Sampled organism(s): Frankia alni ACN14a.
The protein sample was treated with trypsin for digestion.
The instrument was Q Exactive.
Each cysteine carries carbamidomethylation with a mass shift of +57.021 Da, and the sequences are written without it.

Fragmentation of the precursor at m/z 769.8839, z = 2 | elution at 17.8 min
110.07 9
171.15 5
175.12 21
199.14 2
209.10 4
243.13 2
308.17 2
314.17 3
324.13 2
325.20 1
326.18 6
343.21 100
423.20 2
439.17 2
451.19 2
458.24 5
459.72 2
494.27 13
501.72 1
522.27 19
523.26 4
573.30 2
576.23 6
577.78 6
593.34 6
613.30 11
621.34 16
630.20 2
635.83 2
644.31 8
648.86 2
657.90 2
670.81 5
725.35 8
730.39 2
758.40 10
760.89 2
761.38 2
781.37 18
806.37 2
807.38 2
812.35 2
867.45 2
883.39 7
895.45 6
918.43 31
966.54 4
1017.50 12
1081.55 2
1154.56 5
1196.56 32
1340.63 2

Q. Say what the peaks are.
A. 175.12: y1 +R, 343.21: y3 +PA, 458.24: y4 +D, 644.31: y5 +W, 781.37: y6 +H, 918.43: y7 +H, 459.72: y7²⁺, 1017.50: y8 +V, 1154.56: y9 +H, 577.78: y9²⁺, 613.30: y10²⁺ +A, 1340.63: y11 +D, 670.81: y11²⁺, 199.14: b2 +VV, 314.17: b3 +D, 522.27: b5 +AH, 621.34: b6 +V, 758.40: b7 +H, 895.45: b8 +H, 1196.56: b10 +WD, 325.20: y3-H2O, 326.18: y3-NH3, 171.15: a2, 494.27: a5, 593.34: a6, 209.10: internal-AH, 308.17: internal-AHV, 324.13: internal-DAH, 423.20: internal-VDAH, 439.17: internal-HWD, 576.23: internal-HHWD, 110.07: immonium H

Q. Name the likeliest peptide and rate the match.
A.
* VVDAHVHHWDPAR, 0.99

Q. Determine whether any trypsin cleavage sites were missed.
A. None were missed.